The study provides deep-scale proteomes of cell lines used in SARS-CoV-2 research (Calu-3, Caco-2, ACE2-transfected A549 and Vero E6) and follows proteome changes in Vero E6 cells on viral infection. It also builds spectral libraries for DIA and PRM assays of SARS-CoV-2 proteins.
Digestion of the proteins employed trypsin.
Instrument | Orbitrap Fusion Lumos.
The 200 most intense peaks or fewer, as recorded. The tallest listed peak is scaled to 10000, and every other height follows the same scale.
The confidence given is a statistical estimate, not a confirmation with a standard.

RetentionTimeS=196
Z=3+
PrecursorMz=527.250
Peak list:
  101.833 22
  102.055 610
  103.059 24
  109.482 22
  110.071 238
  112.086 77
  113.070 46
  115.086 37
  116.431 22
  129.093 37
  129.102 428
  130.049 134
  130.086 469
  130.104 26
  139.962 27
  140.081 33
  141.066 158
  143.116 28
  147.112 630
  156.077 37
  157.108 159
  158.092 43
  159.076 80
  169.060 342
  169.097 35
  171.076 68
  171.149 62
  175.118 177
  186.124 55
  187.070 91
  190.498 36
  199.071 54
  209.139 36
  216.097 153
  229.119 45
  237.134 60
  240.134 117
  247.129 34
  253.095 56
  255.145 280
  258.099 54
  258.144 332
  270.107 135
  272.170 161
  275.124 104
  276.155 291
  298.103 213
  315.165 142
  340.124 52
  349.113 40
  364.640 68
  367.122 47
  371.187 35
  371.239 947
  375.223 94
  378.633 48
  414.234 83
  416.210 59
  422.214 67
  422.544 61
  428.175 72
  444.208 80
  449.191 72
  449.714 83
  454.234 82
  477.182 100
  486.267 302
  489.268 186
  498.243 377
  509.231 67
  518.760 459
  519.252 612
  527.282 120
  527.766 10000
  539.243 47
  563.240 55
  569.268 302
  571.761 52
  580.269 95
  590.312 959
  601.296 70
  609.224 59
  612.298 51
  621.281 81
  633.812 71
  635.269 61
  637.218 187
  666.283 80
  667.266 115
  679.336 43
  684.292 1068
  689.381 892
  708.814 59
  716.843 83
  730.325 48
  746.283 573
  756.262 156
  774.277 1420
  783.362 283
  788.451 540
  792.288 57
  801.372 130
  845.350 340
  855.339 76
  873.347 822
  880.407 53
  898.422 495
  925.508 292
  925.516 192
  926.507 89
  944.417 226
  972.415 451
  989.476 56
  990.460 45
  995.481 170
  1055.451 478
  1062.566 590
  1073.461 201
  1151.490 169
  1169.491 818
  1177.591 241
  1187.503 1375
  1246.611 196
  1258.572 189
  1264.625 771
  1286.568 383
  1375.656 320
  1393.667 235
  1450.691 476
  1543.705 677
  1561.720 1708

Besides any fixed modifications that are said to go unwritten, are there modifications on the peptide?
Modifications to report: none.

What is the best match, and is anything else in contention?
EGESDHHVVTNVEK [99%]

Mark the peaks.
147.112 = y1, 276.155 = y2, 375.223 = y3, 489.268 = y4, 590.312 = y5, 689.381 = y6, 788.451 = y7, 925.508 = y8, 1062.566 = y9, 1177.591 = y10, 1264.625 = y11, 422.214 = y11+++, 1393.667 = y12, 1450.691 = y13, 187.070 = b2, 792.288 = b7, 129.102 = y1-H2O, 130.086 = y1-NH3, 258.144 = y2-H2O, 1246.611 = y11-H2O, 1375.656 = y12-H2O, 716.843 = y13-H2O++, 169.060 = b2-H2O, 298.103 = b3-H2O, 637.218 = b6-H2O, 774.277 = b7-H2O, 873.347 = b8-H2O, 972.415 = b9-H2O, 1073.461 = b10-H2O, 1187.503 = b11-H2O, 1286.568 = b12-H2O, 102.055 = a1, 159.076 = a2, 209.139 = internal HV-CO, 216.097 = internal TN, 229.119 = internal VE, 237.134 = internal HV, 247.129 = internal HH-CO, 275.124 = internal HH, 315.165 = internal VTN, 340.124 = internal SDH, 414.234 = internal VVTN, 444.208 = internal TNVE, 477.182 = internal SDHH, 110.071 = H immonium, 103.059 = a1 isotope, 130.104 = y1-H2O isotope, 422.544 = y11+++ isotope, 926.507 = y8 isotope
Probably co-isolated: RPAEDDVPR, 2+, precursor 527.77. Ions: 175.118 = y1, 272.170 = y2, 371.239 = y3, 486.267 = y4, 569.268 = b5, 601.296 = y5, 684.292 = b6, 783.362 = b7, 801.372 = y7, 898.422 = y8